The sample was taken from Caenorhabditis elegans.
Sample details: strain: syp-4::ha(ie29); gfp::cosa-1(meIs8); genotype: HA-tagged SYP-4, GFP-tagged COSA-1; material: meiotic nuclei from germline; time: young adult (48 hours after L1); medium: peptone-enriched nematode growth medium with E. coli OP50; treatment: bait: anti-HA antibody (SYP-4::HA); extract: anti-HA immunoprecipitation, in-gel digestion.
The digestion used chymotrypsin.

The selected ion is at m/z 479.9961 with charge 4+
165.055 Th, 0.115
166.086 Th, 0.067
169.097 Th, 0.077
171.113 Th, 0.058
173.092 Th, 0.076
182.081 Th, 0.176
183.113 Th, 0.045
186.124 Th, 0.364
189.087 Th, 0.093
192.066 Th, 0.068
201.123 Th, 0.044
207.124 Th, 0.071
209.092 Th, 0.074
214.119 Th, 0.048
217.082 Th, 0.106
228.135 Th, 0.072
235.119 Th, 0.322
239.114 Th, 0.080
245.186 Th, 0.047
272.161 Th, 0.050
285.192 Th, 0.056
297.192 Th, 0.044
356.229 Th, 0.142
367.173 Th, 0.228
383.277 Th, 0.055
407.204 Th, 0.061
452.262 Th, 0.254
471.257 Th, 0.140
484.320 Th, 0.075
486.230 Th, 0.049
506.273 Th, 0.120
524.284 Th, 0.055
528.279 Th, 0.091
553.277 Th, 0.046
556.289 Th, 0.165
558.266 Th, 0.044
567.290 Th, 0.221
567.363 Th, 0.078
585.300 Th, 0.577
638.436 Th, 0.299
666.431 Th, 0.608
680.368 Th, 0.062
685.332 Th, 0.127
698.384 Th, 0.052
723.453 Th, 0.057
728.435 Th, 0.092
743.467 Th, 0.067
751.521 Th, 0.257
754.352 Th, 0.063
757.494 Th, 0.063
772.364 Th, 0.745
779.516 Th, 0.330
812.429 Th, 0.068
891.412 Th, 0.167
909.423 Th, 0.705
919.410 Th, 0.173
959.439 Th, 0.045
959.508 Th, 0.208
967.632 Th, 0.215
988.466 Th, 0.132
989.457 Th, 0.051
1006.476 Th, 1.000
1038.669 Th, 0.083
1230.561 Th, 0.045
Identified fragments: y1 = 166.09; b2-NH3 = 169.10; int VA = 171.11; b2 = 186.12; int SE-CO = 189.09; int PH-CO = 207.12; int NV = 214.12; int SE = 217.08; int IN = 228.14; int PH = 235.12; b3 = 285.19; b4 = 356.23; y10^3+ = 407.20; b5 = 471.26; b6 = 528.28; y9^2+ = 553.28; y4 = 556.29; b7-H2O = 567.29; b7 = 585.30; b8-H2O = 680.37; y5 = 685.33; b8 = 698.38; y6-H2O = 754.35; y6 = 772.36; b9 = 812.43; y7-H2O = 891.41; y7 = 909.42; y8-H2O = 988.47; y8-NH3 = 989.46; y8 = 1006.48
Best match: KGVADGGINVPHSESRFF
Est. probability: 99%
Modifications: none
Formula: C85H129N25O26
Calculated monoisotopic mass: 1915.9541 Da
Mass error: +0.6 ppm
Share of listed intensity explained: 58%
Backbone bonds with an ion: 14 of 17
Precursor neutral mass: 1915.955 Da
Order taken from the database: K1-G2, S15-F17